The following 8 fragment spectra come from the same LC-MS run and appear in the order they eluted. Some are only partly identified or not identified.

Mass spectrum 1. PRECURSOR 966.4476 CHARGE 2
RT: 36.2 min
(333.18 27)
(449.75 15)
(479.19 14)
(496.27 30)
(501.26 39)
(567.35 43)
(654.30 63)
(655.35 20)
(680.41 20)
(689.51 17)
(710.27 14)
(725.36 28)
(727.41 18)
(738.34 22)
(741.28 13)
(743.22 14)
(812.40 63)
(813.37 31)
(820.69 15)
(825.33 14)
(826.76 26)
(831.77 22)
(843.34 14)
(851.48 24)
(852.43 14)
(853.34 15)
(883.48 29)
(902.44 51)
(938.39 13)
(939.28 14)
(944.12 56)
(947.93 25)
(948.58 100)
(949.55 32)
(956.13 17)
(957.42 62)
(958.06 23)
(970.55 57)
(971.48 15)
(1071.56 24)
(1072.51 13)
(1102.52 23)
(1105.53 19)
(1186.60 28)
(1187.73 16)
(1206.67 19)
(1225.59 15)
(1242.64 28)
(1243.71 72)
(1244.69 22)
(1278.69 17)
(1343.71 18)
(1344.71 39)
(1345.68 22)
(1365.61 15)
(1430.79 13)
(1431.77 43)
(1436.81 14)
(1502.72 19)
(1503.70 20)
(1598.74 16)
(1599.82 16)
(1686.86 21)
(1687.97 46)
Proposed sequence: AVVC[Carbamidomethyl]ASTGN[Deamidated]TSASASAYASR
Confidence: 95%
Modified residues: carbamidomethylation on C4 and deamidation on N9
Order taken from the database: A1-C4, A18-R20
Ion assignments: {"y3": 333.18, "y4-NH3": 479.19, "y4": 496.27, "b5": 501.26, "y5": 567.35, "y6": 654.30, "y6 isotope": 655.35, "b7": 689.51, "y7": 725.36, "y8": 812.40, "y8 isotope": 813.37, "b9-H2O": 843.34, "y9": 883.48, "p-H2O++": 957.42, "y10": 970.55, "y10 isotope": 971.48, "y11": 1071.56, "y11 isotope": 1072.51, "b12-H2O": 1102.52, "y12": 1186.60, "y12 isotope": 1187.73, "y13-H2O": 1225.59, "y13": 1243.71, "y13 isotope": 1244.69, "b14": 1278.69, "y14": 1344.71, "y14 isotope": 1345.68, "b15": 1365.61, "y15": 1431.77, "b16": 1436.81, "y16": 1502.72, "y16 isotope": 1503.70}

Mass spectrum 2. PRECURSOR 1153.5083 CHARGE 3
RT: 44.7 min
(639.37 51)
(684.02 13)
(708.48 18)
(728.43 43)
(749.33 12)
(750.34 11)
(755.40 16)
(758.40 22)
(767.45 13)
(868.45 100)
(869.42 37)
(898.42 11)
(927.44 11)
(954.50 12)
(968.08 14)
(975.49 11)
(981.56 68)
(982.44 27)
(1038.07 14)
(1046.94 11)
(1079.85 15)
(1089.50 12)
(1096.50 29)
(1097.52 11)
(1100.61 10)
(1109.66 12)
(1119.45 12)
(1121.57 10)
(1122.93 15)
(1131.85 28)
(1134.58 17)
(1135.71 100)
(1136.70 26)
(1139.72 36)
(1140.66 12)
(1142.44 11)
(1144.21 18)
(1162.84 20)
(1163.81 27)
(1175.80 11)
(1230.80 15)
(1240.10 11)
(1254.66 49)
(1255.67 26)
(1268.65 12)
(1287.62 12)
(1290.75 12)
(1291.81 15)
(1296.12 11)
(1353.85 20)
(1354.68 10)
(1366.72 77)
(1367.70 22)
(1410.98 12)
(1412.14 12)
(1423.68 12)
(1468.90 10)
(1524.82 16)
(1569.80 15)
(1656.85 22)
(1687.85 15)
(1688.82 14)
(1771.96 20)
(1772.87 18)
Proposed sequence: N[Deamidated]HQEQAC[Carbamidomethyl]LNGNVGTYN[Deamidated]STDVDGTITQGGYSQK
Confidence: 30%
Other contenders: N[Deamidated]HQEQAC[Carbamidomethyl]LN[Deamidated]GNVGTYNSTDVDGTITQGGYSQK 15%; NHQEQAC[Carbamidomethyl]LN[Deamidated]GNVGTYN[Deamidated]STDVDGTITQGGYSQK 10%; NHQEQ[Deamidated]AC[Carbamidomethyl]LNGNVGTYN[Deamidated]STDVDGTITQGGYSQK 10%
The doubt is over which residue is modified.
Ion assignments, taking the likeliest candidate: {"y6": 639.37, "b12++": 684.02, "y7": 767.45, "y8": 868.45, "a8": 954.50, "y18++": 968.08, "y9": 981.56, "y20-H2O++": 1038.07, "y20++": 1046.94, "b9": 1096.50, "b9 isotope": 1097.52, "y11": 1139.72, "y11 isotope": 1140.66, "y12": 1254.66, "y12 isotope": 1255.67, "y13": 1353.85, "y13 isotope": 1354.68, "b12": 1366.72, "b12 isotope": 1367.70, "b26++ or y27++": 1410.98, "b13": 1423.68, "y14": 1468.90, "b14": 1524.82, "y15": 1569.80, "y16": 1656.85, "b15": 1687.85, "b15 isotope": 1688.82, "y17": 1771.96, "y17 isotope": 1772.87}

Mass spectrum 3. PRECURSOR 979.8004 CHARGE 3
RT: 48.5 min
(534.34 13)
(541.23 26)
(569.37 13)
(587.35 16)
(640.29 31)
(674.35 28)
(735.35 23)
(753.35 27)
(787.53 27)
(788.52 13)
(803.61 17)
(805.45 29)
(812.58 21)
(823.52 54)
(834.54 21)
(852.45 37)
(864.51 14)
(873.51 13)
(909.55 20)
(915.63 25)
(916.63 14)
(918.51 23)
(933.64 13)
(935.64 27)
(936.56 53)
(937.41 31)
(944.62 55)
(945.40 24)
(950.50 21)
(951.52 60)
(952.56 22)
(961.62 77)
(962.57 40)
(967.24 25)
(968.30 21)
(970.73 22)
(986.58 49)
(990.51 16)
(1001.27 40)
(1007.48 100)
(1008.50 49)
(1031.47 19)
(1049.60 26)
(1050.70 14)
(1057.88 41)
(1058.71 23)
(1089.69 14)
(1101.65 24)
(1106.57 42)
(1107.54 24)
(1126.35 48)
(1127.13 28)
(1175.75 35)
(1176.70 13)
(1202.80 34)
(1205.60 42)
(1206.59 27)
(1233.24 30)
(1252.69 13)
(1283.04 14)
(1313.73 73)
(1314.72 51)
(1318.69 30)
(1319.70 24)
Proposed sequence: EKDVDVHLLGYGC[Carbamidomethyl]HPDDAQLGAELER as its M+1 isotope
Confidence: 98%
Modified residues: carbamidomethylation on C13
Order taken from the database: E1-V4, G12-H14, P15-D16, G21-R26
Ion assignments: {"b5": 587.35, "y6": 674.35, "y7": 787.53, "y7 isotope": 788.52, "b14-H2O++": 803.61, "b7-H2O": 805.45, "b14++": 812.58, "b7": 823.52, "y15++": 834.54, "b16-H2O++": 909.55, "y8": 915.63, "y8 isotope": 916.63, "b16++ or b8-H2O": 918.51, "y17-H2O++": 935.64, "b8": 936.56, "b8 isotope": 937.41, "y17++": 944.62, "y9": 986.58, "y18++": 1001.27, "b9": 1049.60, "b9 isotope": 1050.70, "y19++": 1057.88, "y10": 1101.65, "b10": 1106.57, "b10 isotope": 1107.54, "y20++": 1126.35, "y21++": 1175.75, "y22++": 1233.24, "b11-NH3": 1252.69, "y12": 1313.73, "y12 isotope": 1314.72}

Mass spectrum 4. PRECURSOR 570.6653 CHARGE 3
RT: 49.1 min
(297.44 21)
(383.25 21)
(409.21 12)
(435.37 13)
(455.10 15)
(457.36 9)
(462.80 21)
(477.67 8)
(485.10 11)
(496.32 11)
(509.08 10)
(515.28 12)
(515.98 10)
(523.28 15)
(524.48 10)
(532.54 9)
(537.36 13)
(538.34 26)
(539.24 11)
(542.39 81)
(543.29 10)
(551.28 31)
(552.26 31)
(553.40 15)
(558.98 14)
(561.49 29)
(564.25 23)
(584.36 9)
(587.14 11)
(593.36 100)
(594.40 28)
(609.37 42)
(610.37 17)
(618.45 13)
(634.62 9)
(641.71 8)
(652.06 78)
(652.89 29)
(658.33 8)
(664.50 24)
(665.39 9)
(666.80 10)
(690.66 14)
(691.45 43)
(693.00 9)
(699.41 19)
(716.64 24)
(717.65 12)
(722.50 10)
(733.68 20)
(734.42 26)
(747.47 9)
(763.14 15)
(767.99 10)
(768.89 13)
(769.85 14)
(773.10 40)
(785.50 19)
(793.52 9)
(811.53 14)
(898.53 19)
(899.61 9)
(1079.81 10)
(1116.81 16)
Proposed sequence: IAKETLEIFAPLAHR as its M+1 isotope
Confidence: 99%
Modified residues: none
Order taken from the database: I1-A2, K3-E4, T5-E7, A13-H14
Ion assignments: {"y3": 383.25, "y8++": 462.80, "y4": 496.32, "b9++": 523.28, "b10++": 558.98, "y5": 593.36, "y5 isotope": 594.40, "y11++": 634.62, "y6": 664.50, "y6 isotope": 665.39, "y13++": 763.14, "b14++": 767.99, "b7": 785.50, "y7": 811.53, "b8": 898.53, "b8 isotope": 899.61}

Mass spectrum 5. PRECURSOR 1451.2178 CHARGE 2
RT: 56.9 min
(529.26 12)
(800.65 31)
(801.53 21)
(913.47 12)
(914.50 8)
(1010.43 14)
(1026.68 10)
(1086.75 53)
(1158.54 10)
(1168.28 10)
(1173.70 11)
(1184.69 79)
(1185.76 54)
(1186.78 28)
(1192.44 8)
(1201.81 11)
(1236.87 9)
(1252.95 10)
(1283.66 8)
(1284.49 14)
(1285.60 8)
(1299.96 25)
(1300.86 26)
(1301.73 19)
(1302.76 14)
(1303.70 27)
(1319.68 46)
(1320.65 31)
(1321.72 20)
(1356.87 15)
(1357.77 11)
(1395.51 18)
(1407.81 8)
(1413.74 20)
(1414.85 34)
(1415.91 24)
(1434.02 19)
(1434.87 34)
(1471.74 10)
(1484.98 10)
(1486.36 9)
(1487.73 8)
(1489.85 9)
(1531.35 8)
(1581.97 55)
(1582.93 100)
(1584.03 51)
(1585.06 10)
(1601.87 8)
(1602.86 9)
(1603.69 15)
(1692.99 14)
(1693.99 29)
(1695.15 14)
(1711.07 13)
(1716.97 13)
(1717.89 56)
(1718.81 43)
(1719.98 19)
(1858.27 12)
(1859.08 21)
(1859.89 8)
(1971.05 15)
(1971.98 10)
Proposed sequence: LSTQVGANC[Carbamidomethyl]LM[Oxidation]Q[Deamidated]PAGGN[Deamidated]GTLLGGASGVAPGK
Confidence: 40%
Other contenders: LSTQVGANC[Carbamidomethyl]LM[Oxidation]QPAGGN[Deamidated]GTLLGGASGVAPGK as its M+1 isotope 25%; LSTQVGAN[Deamidated]C[Carbamidomethyl]LM[Oxidation]QPAGGN[Deamidated]GTLLGGASGVAPGK 20%
Protein's organism: Cutibacterium granulosum
Ion assignments, taking the likeliest candidate: {"b5": 529.26, "y10": 800.65, "y10 isotope": 801.53, "b9-H2O or y11": 913.47, "y12 or b10-H2O": 1026.68, "b11-H2O": 1173.70, "y14": 1184.69, "y14 isotope": 1185.76, "y27++": 1236.87, "y15": 1299.96, "y28++": 1300.86, "b12-NH3": 1303.70, "y16": 1356.87, "y16 isotope": 1357.77, "y17": 1413.74, "b14-NH3": 1471.74, "y18": 1484.98, "y19": 1581.97, "b16": 1602.86, "y20-H2O": 1692.99, "y20-NH3": 1693.99, "y20-NH3 isotope": 1695.15, "y20": 1711.07, "b17": 1717.89, "b17 isotope": 1718.81, "y22 or b20-H2O": 1971.05}

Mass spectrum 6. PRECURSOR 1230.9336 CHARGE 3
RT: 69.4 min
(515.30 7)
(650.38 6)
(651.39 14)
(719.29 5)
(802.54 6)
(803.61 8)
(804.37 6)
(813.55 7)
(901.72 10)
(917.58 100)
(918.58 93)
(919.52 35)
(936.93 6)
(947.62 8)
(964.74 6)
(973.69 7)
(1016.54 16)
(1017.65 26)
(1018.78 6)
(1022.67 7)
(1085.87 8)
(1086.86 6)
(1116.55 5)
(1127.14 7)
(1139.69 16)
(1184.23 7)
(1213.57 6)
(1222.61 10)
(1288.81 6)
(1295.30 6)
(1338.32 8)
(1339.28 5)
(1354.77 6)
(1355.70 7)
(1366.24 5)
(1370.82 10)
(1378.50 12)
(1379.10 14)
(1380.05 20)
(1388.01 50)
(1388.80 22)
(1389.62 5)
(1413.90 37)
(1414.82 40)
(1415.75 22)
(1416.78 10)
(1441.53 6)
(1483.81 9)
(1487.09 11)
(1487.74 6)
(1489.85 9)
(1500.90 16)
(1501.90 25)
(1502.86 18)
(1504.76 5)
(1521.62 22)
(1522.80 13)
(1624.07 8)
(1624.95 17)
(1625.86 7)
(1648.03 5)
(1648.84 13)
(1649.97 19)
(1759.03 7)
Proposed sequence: FTLNENPTNHYAQIEQAAFSPSN[Deamidated]VVPGIGFSPDK
Confidence: 20%
Other contenders: FTLNENPTNHYAQIEQ[Deamidated]AAFSPSNVVPGIGFSPDK 15%; FTLNENPTN[Deamidated]HYAQIEQAAFSPSNVVPGIGFSPDK 15%; FTLNENPTNHYAQ[Deamidated]IEQAAFSPSNVVPGIGFSPDK 10%
The doubt is over which residue is modified.
Ion assignments, taking the likeliest candidate: {"y6": 650.38, "b6": 719.29, "y8-H2O": 802.54, "y8-NH3": 803.61, "y9": 917.58, "y10": 1016.54, "b23++": 1288.81, "b24++": 1338.32, "y26++ or b25++": 1388.01, "y14": 1414.82, "y14 isotope": 1415.75, "y15-H2O": 1483.81, "y28++": 1487.09, "y15": 1501.90, "y15 isotope": 1502.86, "b28++": 1521.62, "y16": 1648.84}

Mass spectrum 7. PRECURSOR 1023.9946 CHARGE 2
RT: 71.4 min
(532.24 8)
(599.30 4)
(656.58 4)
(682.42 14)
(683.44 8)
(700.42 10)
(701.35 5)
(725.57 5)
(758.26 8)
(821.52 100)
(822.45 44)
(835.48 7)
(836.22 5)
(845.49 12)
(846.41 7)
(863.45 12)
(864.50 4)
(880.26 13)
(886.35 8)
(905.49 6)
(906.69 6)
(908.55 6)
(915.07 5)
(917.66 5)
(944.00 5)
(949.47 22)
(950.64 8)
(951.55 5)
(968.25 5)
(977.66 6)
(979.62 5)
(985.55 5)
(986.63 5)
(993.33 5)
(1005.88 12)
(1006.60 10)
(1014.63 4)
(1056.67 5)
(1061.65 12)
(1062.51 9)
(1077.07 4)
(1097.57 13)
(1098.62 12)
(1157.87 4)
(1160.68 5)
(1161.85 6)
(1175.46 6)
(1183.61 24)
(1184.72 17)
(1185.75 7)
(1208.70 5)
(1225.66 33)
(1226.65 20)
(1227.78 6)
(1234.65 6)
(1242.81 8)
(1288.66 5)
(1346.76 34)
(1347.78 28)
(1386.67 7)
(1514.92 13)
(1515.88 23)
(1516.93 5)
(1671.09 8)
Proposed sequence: C[Carbamidomethyl]DTPLIYYAQPSWYIR as its M+1 isotope
Confidence: 90%
Modified residues: carbamidomethylation on C1
Protein's organism: Cutibacterium granulosum
Order taken from the database: C1-D2, T3-I6, Y8-A9, P11-R16
Ion assignments: {"b6-H2O": 682.42, "b6": 700.42, "b6 isotope": 701.35, "y6": 821.52, "y6 isotope": 822.45, "b7-H2O": 845.49, "b7": 863.45, "b7 isotope": 864.50, "y14++": 886.35, "y7": 949.47, "y7 isotope": 950.64, "p-H2O++": 1014.63, "b9": 1097.57, "y9": 1183.61, "y9 isotope": 1184.72, "b10-NH3": 1208.70, "b10": 1225.66, "b10 isotope": 1226.65, "y10": 1346.76, "y10 isotope": 1347.78}

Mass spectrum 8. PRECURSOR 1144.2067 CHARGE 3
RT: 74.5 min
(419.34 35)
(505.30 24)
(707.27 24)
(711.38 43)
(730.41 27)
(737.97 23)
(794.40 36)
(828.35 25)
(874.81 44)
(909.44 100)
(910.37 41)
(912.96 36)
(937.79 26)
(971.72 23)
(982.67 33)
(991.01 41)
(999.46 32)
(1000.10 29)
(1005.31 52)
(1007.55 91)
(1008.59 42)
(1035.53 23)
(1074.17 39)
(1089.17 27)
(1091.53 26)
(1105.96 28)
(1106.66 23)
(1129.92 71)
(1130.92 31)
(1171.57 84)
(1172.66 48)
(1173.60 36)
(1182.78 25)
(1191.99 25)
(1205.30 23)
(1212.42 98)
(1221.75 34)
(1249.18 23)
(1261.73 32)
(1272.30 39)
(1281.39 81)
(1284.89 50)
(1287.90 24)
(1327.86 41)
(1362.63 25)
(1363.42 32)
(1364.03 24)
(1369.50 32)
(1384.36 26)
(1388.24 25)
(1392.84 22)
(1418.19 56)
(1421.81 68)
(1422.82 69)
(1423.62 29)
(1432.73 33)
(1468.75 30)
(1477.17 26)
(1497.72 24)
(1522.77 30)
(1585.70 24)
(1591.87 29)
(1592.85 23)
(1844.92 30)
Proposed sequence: unknown

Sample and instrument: Biological source: Cutibacterium granulosum DSM 20700. The digest was prepared with trypsin. Mass spectrometer: Orbitrap Fusion Lumos. Fragmentation method: CID. Fragment masses are of low resolution, good to about 0.5 m/z.